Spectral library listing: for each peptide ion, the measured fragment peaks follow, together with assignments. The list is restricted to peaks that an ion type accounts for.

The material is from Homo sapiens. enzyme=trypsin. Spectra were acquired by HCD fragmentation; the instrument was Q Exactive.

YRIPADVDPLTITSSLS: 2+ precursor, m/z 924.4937
136.0748:3 [immonium Y]
183.1490:11 [internal IP-CO]
187.1443:18 [internal LT-CO]
197.1284:2 [internal LT-H2O]
201.1237:16 [y2-H2O]
211.1441:14 [internal IP]
213.0869:3 [internal DP]
215.1389:24 [internal LT]
219.1342:13 [y2]
258.1087:13 [internal TSS-H2O]
276.1195:4 [internal TSS]
288.1557:4 [y3-H2O]
294.1816:45 [internal PLT-H2O]
298.1764:4 [internal TIT-H2O]
303.1451:6 [b2-NH3]
312.1921:16 [internal PLT]
316.1877:4 [internal TIT]
320.1713:11 [b2]
326.1706:3 [internal DPL]
375.1888:2 [y4-H2O]
433.2549:5 [b3]
465.7386:5 [b8^2+]
494.2447:4 [y5]
498.2204:13 [internal PADVD]
514.2664:21 [b9^2+]
526.3223:4 [internal PLTIT]
570.8073:9 [b10^2+]
612.3234:37 [b11-H2O^2+]
621.3298:29 [b11^2+]
668.8702:10 [b12-H2O^2+]
669.3675:16 [b12-NH3^2+]
677.8674:3 [b12^2+]
716.3780:27 [b6]
728.3975:13 [b13^2+]
762.9115:3 [b14-H2O^2+]
815.4420:18 [b7]
930.4673:100 [b8]
1112.6122:5 [a10]
1140.6062:28 [b10]
1223.6411:39 [b11-H2O]
1241.6483:23 [b11]
1354.7394:16 [b12]
1455.7892:5 [b13]
1611.8344:4 [b15-H2O]
1612.8411:11 [b15-NH3]
Conf.: very strong

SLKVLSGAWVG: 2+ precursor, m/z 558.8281
159.0917:100 [immonium W]
173.1285:19 [a2]
175.1074:20 [y2]
183.1125:1 [b2-H2O]
201.1231:11 [b2]
216.0978:1 [internal SGA]
315.1442:3 [internal GAW]
329.1830:1 [internal LSGA]
329.2186:2 [b3]
341.2546:1 [internal LKV]
402.1745:6 [internal SGAW]
410.2747:3 [b4-H2O]
541.3722:4 [b5]
628.4011:1 [b6]
685.4211:3 [b7]
728.4632:3 [a8]
738.4493:4 [b8-H2O]
756.4614:30 [b8]
924.5264:4 [b9-H2O]
942.5402:16 [b9]
Conf.: very strong

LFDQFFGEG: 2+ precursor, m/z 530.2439
187.0712:63 [y2-H2O]
205.0818:89 [y2]
233.1645:45 [a2]
244.0930:45 [y3-H2O]
248.1396:3 [internal QF-CO]
261.1601:26 [b2]
262.1033:100 [y3]
263.1028:13 [internal FD]
267.1500:16 [internal FF-CO]
276.1339:5 [internal QF]
295.1444:15 [internal FF]
376.1861:17 [b3]
391.1606:23 [y4-H2O]
409.1734:8 [y4]
504.2508:5 [b4]
538.2258:7 [y5-H2O]
651.3113:5 [b5]
Conf.: very strong